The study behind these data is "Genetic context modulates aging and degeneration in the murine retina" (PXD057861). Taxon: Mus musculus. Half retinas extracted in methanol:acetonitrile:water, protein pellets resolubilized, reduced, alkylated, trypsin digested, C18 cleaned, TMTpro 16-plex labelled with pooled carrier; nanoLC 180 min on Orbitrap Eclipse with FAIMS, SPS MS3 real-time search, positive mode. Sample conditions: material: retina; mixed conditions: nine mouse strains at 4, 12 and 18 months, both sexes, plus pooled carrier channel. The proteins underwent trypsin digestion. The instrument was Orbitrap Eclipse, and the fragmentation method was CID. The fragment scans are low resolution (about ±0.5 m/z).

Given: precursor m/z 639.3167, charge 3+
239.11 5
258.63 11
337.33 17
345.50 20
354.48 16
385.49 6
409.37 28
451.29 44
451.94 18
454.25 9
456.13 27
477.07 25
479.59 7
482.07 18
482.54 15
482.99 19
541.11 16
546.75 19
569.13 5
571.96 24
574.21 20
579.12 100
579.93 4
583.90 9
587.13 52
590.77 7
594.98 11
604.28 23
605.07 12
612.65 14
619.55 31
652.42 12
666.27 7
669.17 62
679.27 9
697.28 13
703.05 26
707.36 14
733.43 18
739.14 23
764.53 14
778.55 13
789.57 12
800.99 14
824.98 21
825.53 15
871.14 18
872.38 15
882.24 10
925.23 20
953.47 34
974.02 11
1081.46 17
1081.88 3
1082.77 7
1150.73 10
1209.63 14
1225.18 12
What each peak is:
y3++ 354.48
y1 451.29
b7++ 477.07
y5++ 482.54
b8++ or a4 541.11
y6++ 546.75
b4 569.13
y2 579.12
y2 isotope 579.93
b10++ 669.17
b5-H2O 679.27
b5 697.28
y3 707.36
b11++ 733.43
b7 953.47
b8 1081.46
b9 1209.63
Proposed peptide: [+42.0106]-M[+15.9949]NHQQQQQQQQK[+304.2071]
Confidence: 0.95
Elemental formula: C71[13C]7H127N25[15N]2O27S; Calculated mass: 1914.9291 Da; Matched intensity: 39%